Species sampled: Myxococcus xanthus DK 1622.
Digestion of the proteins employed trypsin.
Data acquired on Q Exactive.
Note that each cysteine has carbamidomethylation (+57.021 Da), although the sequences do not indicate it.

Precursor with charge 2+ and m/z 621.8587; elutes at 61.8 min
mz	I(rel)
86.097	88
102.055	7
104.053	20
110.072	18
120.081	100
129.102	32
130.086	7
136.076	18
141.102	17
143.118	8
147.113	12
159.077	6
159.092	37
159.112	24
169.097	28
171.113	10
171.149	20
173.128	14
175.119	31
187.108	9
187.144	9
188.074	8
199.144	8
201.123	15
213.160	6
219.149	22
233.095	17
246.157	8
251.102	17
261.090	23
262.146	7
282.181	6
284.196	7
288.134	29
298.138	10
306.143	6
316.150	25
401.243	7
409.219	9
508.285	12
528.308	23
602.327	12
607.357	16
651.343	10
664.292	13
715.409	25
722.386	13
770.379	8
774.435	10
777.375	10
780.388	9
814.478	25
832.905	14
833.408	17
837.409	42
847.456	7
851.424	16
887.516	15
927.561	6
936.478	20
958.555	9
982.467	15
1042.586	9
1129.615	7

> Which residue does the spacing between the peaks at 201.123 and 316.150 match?
Subtraction gives 115.027, which matches the residue mass of aspartate (D) (115.027).

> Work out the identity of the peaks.
86.097 (imm(L/I)), 102.055 (imm(E)), 173.128 (a2+), 175.119 (y1+), 201.123 (b2+), 246.157 (y2+), 298.138 (b3-H2O+), 316.150 (b3+), 528.308 (b5+), 602.327 (y5+), 715.409 (y6+), 814.478 (y7+), 927.561 (y8+), 1042.586 (y9+), 1129.615 (y10+)

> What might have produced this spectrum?
LSDIVLQEVAR (0.99)
Looks chimeric with: GTFVDDVVAYR (2+, m/z 621.31): 159.077 (b2+), 306.143 (b3+), 409.219 (y3+), 508.285 (y4+), 607.357 (y5+), 722.386 (y6+), 833.408 (b8+), 837.409 (y7+), 936.478 (y8+)